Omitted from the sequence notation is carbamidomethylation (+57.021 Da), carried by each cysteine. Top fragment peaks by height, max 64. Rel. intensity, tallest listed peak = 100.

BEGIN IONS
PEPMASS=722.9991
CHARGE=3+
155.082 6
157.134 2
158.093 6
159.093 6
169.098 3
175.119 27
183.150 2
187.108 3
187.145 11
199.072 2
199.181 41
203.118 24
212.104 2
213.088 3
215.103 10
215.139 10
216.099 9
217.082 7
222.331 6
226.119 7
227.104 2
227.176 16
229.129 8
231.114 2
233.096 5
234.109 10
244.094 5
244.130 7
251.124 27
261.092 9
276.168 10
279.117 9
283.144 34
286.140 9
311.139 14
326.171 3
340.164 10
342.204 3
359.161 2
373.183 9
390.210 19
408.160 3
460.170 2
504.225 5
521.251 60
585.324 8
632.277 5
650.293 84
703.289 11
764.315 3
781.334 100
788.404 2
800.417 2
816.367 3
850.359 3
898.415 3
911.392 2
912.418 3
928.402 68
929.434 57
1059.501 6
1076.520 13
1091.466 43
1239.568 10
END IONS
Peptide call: ILDKDTNEFYFMEMNTR - very strong, 99%
PTMs: none
Theoretical neutral mass: 2165.9762 Da
Cleavages seen: 12 of 16
From protein: Uncharacterized protein (SMACR_01282, A0A8S8ZXI4)
Position in protein: 327-343
Taxon: Sordaria macrospora
Termini: one end was not made by the enzyme
Order taken from the database: K4-D5, T6-N7, E8-F9
Assignments: 158.093 y1-NH3; 175.119 y1; 199.072 internal-DT-H2O; 199.181 a2; 216.099 internal-TN; 217.082 internal-DT; 227.176 b2; 233.096 internal-ME-CO; 244.094 internal-NE; 244.130 internal-DK; 251.124 internal-FM-CO; 261.092 internal-ME; 276.168 y2; 279.117 internal-FM; 283.144 internal-FY-CO; 311.139 internal-FY; 342.204 b3; 373.183 y3-NH3; 390.210 y3; 408.160 internal-FME; 460.170 internal-DTNE; 504.225 y4-NH3; 521.251 y4; 585.324 b5; 632.277 y5-H2O; 650.293 y5; 781.334 y6; 800.417 b7; 928.402 y7; 1059.501 b9-NH3; 1076.520 b9; 1091.466 y8

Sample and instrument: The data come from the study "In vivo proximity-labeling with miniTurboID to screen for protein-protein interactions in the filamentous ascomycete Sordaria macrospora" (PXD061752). The sample originates from Sordaria macrospora. Proximity labeling (BioID) with a smaller miniTurboID biotin ligase was tested in the filamentous fungus Sordaria macrospora, using the STRIPAK interactor SCI1 as bait. Strains expressing SCI1-TurboID, SCI1-miniTurboID (complementing a sci1 deletion) or free TurboID (control) were grown in three biological replicates, and biotinylated proteins were enriched and identified by label-free LC-MS. Mycelium grown 3 days in BMM, biotin pulse; lysis, Strep-Tactin affinity capture of biotinylated proteins, SDS-PAGE, in-gel trypsin digestion, C18 StageTips; nanoLC C18 on Q Exactive HF, data-dependent top10 HCD; MaxQuant LFQ. Experimental condition: material: mycelium, biotin affinity-enriched proteins; medium: Biomalt maize medium. The peptides come from proteins digested with trypsin. Spectrometer: Q Exactive HF. Peaks come from MaxQuant's processed lists, in which most multiply charged fragments are given as 1+.